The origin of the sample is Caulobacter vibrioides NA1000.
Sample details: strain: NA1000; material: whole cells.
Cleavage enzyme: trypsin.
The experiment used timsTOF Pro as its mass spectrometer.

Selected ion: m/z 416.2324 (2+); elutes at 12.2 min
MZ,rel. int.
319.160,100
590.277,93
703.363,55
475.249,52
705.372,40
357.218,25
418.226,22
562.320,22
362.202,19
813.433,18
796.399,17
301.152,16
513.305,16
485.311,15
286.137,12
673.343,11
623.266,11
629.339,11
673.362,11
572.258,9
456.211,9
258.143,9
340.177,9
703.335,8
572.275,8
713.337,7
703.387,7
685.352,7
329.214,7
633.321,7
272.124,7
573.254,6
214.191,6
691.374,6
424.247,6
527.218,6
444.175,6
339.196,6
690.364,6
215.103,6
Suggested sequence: KLDGVN(+0.98)GK [leaning]
Neutral mass: 830.450 Da
Identified fragments: 214.191 a2, 215.103 int(VN(+0.98)), 272.124 int(DGV), 286.137 int(LDG), 301.152 y3-H2O, 319.160 y3, 329.214 a3, 339.196 b3-H2O, 357.218 b3, 418.226 y4, 475.249 y5, 485.311 a5, 513.305 b5, 572.275 y6-H2O, 573.254 y6-NH3, 590.277 y6, 685.352 b7, 703.363 y7